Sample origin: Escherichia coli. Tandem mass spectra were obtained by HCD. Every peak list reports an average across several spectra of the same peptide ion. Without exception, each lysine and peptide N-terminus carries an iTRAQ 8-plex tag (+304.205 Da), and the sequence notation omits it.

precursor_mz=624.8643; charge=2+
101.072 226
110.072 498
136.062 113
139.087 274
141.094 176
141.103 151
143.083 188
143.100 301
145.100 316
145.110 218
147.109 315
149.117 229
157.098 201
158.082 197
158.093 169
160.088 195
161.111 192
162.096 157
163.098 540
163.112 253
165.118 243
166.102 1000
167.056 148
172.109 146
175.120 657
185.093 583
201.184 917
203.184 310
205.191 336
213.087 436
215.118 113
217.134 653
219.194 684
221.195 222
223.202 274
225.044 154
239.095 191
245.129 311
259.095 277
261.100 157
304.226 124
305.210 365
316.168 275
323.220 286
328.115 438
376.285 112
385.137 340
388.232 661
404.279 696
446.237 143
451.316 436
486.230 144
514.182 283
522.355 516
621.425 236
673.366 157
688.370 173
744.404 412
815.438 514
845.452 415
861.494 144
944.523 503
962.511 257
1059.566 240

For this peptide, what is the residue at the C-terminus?
Arginine [R].

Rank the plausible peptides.
VTLQDVGGR [99%]

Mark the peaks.
101.072 [imm(Q)], 158.093 [y1-NH3], 175.120 [y1], 305.210 [intact tag], 376.285 [a1], 388.232 [y4], 404.279 [b1], 486.230 [y5-NH3], 744.404 [y7], 845.452 [y8], 861.494 [b5]

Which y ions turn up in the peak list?
y1, y4, y7 and y8.